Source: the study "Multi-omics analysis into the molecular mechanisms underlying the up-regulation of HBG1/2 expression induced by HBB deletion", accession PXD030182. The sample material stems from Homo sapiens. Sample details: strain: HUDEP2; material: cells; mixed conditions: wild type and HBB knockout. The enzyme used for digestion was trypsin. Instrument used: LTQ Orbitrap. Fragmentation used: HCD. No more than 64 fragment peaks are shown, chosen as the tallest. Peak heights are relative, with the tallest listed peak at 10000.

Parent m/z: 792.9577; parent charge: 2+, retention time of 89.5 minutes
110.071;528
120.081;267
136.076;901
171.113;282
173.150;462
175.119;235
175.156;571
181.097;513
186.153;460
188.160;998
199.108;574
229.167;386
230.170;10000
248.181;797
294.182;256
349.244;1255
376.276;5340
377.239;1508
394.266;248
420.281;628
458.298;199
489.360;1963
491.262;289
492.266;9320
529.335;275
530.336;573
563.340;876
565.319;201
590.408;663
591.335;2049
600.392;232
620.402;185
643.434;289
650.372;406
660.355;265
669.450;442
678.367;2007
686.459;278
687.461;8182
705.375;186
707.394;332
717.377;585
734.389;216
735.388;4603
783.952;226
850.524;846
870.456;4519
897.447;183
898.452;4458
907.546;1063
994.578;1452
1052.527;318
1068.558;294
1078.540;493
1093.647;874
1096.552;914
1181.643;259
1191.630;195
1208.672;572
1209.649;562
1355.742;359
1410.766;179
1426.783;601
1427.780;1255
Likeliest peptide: (+229.16)-FDVSGYPTIK(+229.16), probability 0.50; else (+229.16)-FDVSGYPTLK(+229.16), probability 0.50
Neutral mass: 1583.901 Da
Labelled peaks for the leading candidate: y1 = 376.28, y2 = 489.36, y3 = 590.41, y4 = 687.46, y5 = 850.52, y6 = 907.55, y7 = 994.58, y8 = 1093.65, y9 = 1208.67, b1 = 377.24, b2 = 492.27, b3 = 591.34, b4 = 678.37, b5 = 735.39, b6 = 898.45, b8 = 1096.55, y4-H2O = 669.45, b4-H2O = 660.36, b5-H2O = 717.38, b8-H2O = 1078.54, b9-H2O = 1191.63, a1 = 349.24, a3 = 563.34, a4 = 650.37, a5 = 707.39, a6 = 870.46, a8 = 1068.56, precursor-H2O^2 = 783.95, int. PT-CO = 171.11, int. PT-H2O = 181.10, int. PT = 199.11, Imm-F = 120.08, Imm-Y = 136.08, intact tag = 230.17